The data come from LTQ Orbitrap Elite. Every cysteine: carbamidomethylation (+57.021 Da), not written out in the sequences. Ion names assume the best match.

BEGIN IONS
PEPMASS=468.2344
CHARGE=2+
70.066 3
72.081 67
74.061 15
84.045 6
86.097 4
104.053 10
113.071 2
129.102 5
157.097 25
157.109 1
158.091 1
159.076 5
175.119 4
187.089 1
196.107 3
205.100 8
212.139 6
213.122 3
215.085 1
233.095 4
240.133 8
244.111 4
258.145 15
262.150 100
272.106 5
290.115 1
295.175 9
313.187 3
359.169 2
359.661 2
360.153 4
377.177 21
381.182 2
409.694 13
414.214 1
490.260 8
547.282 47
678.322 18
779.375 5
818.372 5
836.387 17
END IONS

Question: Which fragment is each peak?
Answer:
m/z 175.119: y1
m/z 262.150: y2
m/z 377.177: y3
m/z 490.260: y4
m/z 547.282: y5
m/z 678.322: y6
m/z 779.375: y7
m/z 836.387: y8
m/z 157.097: b2
m/z 258.145: b3
m/z 157.109: y1-18
m/z 158.091: y1-17
m/z 359.169: y3-18
m/z 360.153: y3-17
m/z 381.182: y7-18^2+
m/z 409.694: y8-18^2+
m/z 240.133: b3-18
m/z 129.102: a2
m/z 159.076: internal GT
m/z 205.100: internal TM-28
m/z 215.085: internal TM-18
m/z 233.095: internal TM
m/z 272.106: internal GTM-18
m/z 290.115: internal GTM
m/z 72.081: Imm-V
m/z 74.061: Imm-T
m/z 86.097: Imm-L/I
m/z 104.053: Imm-M

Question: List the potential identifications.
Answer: VGTMGIN[+0.9840]SR [99%]